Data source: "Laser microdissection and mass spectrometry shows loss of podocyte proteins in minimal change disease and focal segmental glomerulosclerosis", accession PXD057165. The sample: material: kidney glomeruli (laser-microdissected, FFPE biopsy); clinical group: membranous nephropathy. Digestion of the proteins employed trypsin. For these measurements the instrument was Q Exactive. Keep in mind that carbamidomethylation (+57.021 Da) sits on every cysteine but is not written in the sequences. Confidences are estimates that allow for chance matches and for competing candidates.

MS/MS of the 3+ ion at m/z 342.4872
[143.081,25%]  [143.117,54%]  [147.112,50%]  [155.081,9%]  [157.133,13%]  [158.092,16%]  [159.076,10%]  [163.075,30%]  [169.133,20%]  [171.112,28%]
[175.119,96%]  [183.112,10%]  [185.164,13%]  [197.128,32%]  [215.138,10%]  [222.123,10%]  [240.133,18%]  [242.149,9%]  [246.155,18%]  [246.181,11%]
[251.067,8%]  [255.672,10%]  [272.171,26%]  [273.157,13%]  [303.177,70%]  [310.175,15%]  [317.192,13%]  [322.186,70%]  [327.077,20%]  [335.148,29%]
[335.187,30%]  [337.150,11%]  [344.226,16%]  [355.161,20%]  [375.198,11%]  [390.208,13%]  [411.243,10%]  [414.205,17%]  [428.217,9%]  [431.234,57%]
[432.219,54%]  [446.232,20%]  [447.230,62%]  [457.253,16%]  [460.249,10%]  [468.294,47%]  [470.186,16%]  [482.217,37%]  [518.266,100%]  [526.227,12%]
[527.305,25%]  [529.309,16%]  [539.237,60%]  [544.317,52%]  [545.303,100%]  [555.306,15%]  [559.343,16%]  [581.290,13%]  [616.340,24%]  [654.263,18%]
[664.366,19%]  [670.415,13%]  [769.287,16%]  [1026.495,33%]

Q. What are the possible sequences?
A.
1) QKDN(deam)GCFR (99%)

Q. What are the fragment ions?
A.
175.119,y1
322.186,y2
539.237,y4
482.217,y3
355.161,b3-17
240.133,b2-17
654.263,y5
769.287,y6
158.092,y1-17
470.186,b4-17
526.227,b5-18

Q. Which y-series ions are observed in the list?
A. y1, y2, y3, y4, y5 and y6.

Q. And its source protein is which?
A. Pregnancy zone protein (PZP, P20742), residues 1080 to 1087 (other genes whose proteins hold it: 1).

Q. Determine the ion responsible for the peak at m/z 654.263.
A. That's y5 at m/z 654.263, in other words the last 5 residues (NGCFR), charge 1+.